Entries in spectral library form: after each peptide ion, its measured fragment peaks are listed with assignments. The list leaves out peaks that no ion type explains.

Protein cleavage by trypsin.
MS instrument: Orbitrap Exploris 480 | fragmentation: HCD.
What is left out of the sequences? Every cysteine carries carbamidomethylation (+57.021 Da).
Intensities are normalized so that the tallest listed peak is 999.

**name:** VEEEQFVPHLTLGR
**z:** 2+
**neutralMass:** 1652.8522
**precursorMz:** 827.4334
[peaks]
120.080 | 24 (imm. F)
175.119 | 42 (y1)
201.123 | 102 (a2)
229.118 | 177 (b2)
232.139 | 30 (y2)
235.120 | 27 (internal PH)
241.082 | 47 (internal EE-18)
258.109 | 40 (internal EQ)
259.092 | 65 (internal EE)
345.224 | 41 (y3)
358.161 | 76 (b3)
369.139 | 53 (internal EEQ-18)
375.202 | 23 (internal QFV)
387.154 | 66 (internal EEQ)
388.136 | 29 (internal EEE)
397.237 | 42 (y7^2)
446.272 | 84 (y4)
487.205 | 59 (b4)
516.197 | 27 (internal EEEQ)
534.221 | 22 (internal EEQF)
559.358 | 45 (y5)
575.823 | 22 (y10-17^2)
615.261 | 55 (b5)
696.417 | 41 (y6)
762.331 | 80 (b6)
776.447 | 42 (y7-17)
793.468 | 999 (y7)
861.395 | 22 (b7)
892.536 | 190 (y8)
1039.605 | 216 (y9)
1150.628 | 30 (y10-17)
1167.666 | 108 (y10)
1296.696 | 63 (y11)
1425.747 | 53 (y12)
Match probability: 99%

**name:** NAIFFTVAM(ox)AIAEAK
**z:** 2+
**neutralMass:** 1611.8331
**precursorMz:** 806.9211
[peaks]
120.081 | 999 (imm. F)
129.102 | 356 (y1-18)
130.086 | 144 (y1-17)
147.113 | 289 (y1)
158.093 | 659 (a2)
186.087 | 951 (b2)
200.139 | 156 (y2-18)
201.123 | 127 (y2-17)
218.150 | 270 (y2)
271.177 | 111 (a3)
282.144 | 131 (b3-17)
299.171 | 964 (b3)
418.230 | 209 (y4)
602.352 | 118 (y6)
756.428 | 183 (y8-64)
820.424 | 253 (y8)
919.495 | 124 (y9)
956.537 | 221 (y10-64)
1020.540 | 225 (y10)
1103.609 | 187 (y11-64)
1167.607 | 214 (y11)
1250.680 | 249 (y12-64)
1314.679 | 230 (y12)
Match probability: 99%

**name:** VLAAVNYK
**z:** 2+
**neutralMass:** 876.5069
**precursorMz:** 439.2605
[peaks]
129.102 | 178 (y1-18)
130.086 | 88 (y1-17)
136.076 | 88 (imm. Y)
143.082 | 56 (internal AA)
143.118 | 42 (internal AV-28)
147.113 | 189 (y1)
157.134 | 95 (internal LA-28)
171.113 | 24 (internal AV)
185.129 | 57 (internal LA)
185.165 | 999 (a2)
213.160 | 308 (b2)
214.118 | 92 (internal VN)
242.150 | 68 (internal AAV)
250.118 | 67 (internal NY-28)
256.166 | 36 (internal LAA)
278.114 | 45 (internal NY)
285.157 | 68 (internal AVN)
310.176 | 205 (y2)
356.193 | 110 (internal AAVN)
407.192 | 115 (y3-17)
424.219 | 271 (y3)
506.260 | 43 (y4-17)
523.287 | 154 (y4)
594.325 | 239 (y5)
648.337 | 32 (y6-17)
665.361 | 776 (y6)
778.445 | 177 (y7)
Match probability: 99%

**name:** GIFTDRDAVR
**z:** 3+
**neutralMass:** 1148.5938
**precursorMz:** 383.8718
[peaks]
120.081 | 518 (imm. F)
143.118 | 985 (a2)
158.093 | 45 (y1-17)
171.113 | 97 (b2)
175.119 | 255 (y1)
221.129 | 61 (internal FT-28)
249.124 | 33 (internal FT)
257.162 | 20 (y2-17)
308.680 | 173 (y5^2)
345.225 | 150 (y3)
366.194 | 47 (y6^2)
408.204 | 19 (y7-17^2)
416.717 | 247 (y7^2)
460.250 | 63 (y4)
481.245 | 102 (y8-18^2)
490.251 | 999 (y8^2)
538.282 | 31 (y9-17^2)
599.329 | 28 (y5-17)
714.352 | 79 (y6-17)
777.395 | 46 (a7)
805.387 | 48 (b7)
815.400 | 80 (y7-17)
Match probability: 99%